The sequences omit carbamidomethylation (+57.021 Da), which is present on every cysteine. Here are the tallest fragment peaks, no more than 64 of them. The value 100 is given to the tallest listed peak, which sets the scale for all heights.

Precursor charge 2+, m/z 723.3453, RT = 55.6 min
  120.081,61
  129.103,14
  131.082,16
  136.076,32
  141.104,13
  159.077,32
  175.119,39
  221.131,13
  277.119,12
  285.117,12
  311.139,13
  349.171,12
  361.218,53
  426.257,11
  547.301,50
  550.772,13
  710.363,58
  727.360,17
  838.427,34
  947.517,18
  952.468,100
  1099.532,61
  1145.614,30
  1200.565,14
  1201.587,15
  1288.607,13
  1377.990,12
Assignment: GTSTFNQYWSVR
Est. probability: 99%
Not ruled out: none close
Modifications: none; Molecular formula: C65H92N18O20; Monoisotopic mass: 1444.6735 Da; Mass error: +1.7 ppm; Share of listed intensity explained: 72%; Bonds covered: 9 of 11; Organism: Aspergillus oryzae; Peptide ends: one end was not made by the enzyme
Fragment assignments:
  120.081,61 <immonium F>
  129.103,14 <unknown>
  131.082,16 <a2>
  136.076,32 <immonium Y>
  141.104,13 <unknown>
  159.077,32 <b2>
  175.119,39 <y1>
  221.131,13 <unknown>
  277.119,12 <unknown>
  285.117,12 <unknown>
  311.139,13 <unknown>
  349.171,12 <unknown>
  361.218,53 <y3>
  426.257,11 <unknown>
  547.301,50 <y4>
  550.772,13 <unknown>
  710.363,58 <y5>
  727.360,17 <unknown>
  838.427,34 <y6>
  947.517,18 <unknown>
  952.468,100 <y7>
  1099.532,61 <y8>
  1145.614,30 <unknown>
  1200.565,14 <y9>
  1201.587,15 <unknown>
  1288.607,13 <unknown>
  1377.990,12 <unknown>

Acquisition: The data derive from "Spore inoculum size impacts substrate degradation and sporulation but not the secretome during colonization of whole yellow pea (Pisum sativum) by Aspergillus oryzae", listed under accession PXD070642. The study covers Lathyrus oleraceus and Aspergillus oryzae RIB40. Enzymatic digestion was performed using trypsin. MS/MS acquired on Orbitrap Exploris 480.